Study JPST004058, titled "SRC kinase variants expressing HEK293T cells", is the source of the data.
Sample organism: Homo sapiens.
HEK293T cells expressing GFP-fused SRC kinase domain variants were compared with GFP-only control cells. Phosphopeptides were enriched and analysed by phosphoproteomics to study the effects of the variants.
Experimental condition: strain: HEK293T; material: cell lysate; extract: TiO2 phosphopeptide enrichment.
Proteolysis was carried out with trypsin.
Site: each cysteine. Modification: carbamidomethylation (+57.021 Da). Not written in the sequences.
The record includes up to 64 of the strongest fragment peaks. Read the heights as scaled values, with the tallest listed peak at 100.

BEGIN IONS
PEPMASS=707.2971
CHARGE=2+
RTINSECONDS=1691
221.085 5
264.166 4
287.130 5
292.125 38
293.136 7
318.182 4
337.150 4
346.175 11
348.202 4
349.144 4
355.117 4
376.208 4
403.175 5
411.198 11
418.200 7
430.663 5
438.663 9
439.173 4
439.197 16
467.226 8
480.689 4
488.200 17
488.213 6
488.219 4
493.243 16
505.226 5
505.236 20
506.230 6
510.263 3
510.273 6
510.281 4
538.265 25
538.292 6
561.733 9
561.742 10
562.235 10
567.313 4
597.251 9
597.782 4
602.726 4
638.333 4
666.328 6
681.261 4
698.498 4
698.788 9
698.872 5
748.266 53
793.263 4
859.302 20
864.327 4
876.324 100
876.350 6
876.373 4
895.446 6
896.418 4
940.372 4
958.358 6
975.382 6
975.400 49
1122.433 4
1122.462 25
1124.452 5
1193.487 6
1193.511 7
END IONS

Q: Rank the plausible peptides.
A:
1. GYAFVQY(ph)SNER: near certain, 99%

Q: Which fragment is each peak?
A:
418.200	y3 +NER
505.236	y4 +S
748.266	y5 +Y(ph)
876.324	y6 +Q
438.663	y6^2
975.400	y7 +V
488.200	y7^2
1122.462	y8 +F
561.733	y8^2
1193.487	y9 +A
597.251	y9^2
292.125	b3 +GYA
439.197	b4 +F
538.265	b5 +V
666.328	b6 +Q
287.130	y2-NH3
488.213	y4-NH3
859.302	y6-NH3
958.358	y7-NH3
510.273	a5
638.333	a6
698.788	p-NH3^2
318.182	AFV internal
562.235	y8^2+i

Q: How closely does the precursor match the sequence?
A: Taking 707.2954 as the calculated m/z, the error equals +2.4 ppm.